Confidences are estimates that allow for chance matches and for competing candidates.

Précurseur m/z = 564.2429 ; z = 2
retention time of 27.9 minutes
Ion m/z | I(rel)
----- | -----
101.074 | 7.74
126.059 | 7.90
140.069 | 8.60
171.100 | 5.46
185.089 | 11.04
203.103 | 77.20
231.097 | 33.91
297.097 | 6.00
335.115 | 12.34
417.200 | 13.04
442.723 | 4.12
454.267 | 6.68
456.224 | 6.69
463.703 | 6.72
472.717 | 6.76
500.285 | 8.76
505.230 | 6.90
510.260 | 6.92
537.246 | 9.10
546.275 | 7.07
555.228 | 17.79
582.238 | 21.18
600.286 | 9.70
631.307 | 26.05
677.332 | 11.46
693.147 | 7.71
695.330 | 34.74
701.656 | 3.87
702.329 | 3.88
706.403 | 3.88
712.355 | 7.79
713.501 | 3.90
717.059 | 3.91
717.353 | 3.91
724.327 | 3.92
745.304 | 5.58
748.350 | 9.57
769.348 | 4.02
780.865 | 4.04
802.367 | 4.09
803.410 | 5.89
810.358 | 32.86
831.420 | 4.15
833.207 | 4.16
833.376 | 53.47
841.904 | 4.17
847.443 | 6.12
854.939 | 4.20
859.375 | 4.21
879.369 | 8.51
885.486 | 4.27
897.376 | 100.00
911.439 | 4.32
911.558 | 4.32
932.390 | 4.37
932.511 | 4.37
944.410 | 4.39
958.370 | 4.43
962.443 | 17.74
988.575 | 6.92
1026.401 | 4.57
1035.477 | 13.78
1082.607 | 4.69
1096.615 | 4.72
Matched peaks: 297.097 (y2), 582.238 (y4), 695.330 (y5), 810.358 (y6), 897.376 (y7), 231.097 (b2), 702.329 (b6), 879.369 (y7-H2O), 203.103 (a2), 555.228 (parent-H2O^2), 546.275 (IREM[+15.9949] internal)
Leading candidate: TESDIREM[+15.9949]M
Conf.: about even, 50%
Could also be: TESDIREMM[+15.9949] - about even, 45%
The fragments leave the site open.
From protein: RNA-binding protein 5 (RBM5, P52756); Species: Homo sapiens

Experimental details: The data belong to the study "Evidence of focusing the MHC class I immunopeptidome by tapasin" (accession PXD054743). The sample was prepared from Homo sapiens. Sample conditions: strain: LCL 721.220; material: B-lymphoblast cell line; genotype: HLA-B*44:05 with tapasin; extract: MHC class I immunoaffinity purified peptides, acid eluted; fraction: 4. Measurement was carried out with no protease digestion. Analysis was carried out on TripleTOF 5600.